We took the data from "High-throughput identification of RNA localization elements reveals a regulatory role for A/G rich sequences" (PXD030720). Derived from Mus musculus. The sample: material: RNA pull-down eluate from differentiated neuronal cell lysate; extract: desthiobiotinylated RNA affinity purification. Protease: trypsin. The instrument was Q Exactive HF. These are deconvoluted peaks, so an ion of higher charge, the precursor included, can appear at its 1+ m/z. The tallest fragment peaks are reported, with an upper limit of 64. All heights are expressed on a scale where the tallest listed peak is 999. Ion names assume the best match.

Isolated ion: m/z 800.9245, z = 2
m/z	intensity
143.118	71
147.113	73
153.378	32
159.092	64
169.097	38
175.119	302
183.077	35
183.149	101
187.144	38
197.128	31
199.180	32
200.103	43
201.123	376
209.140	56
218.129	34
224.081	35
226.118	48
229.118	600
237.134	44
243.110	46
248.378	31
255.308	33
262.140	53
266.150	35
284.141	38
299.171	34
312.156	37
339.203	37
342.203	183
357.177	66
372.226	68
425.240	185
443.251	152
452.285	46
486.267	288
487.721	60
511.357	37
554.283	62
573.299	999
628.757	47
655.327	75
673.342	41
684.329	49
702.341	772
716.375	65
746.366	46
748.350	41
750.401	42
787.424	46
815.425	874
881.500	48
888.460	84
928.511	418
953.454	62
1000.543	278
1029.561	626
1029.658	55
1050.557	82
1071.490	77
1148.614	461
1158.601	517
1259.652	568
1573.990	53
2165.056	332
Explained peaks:
573.299 y5
815.425 y7
702.341 y6
1029.561 y9
229.118 b2
1259.652 y11
1158.601 y10
928.511 y8
201.123 a2
175.119 y1
486.267 y4
425.240 b4-H2O
342.203 b3
443.251 b4
655.327 b6-H2O
554.283 b5-H2O
684.329 y6-H2O
881.500 b8-H2O
673.342 b6
312.156 int PVD
197.128 int PV
Leading candidate: DLLTETLLESPVDR (confidence 0.99)
Monoisotopic mass: 1599.8356 Da
Mass error: -0.7 ppm
Intensity explained: 70%
Bonds covered: 10 of 13
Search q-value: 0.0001
Protein: Condensin-2 complex subunit G2 (Ncapg2, Q6DFV1)
Location: 56-69
Observed mass: 1599.834 Da
Residues the ladder does not order: D1-L2, P11-D13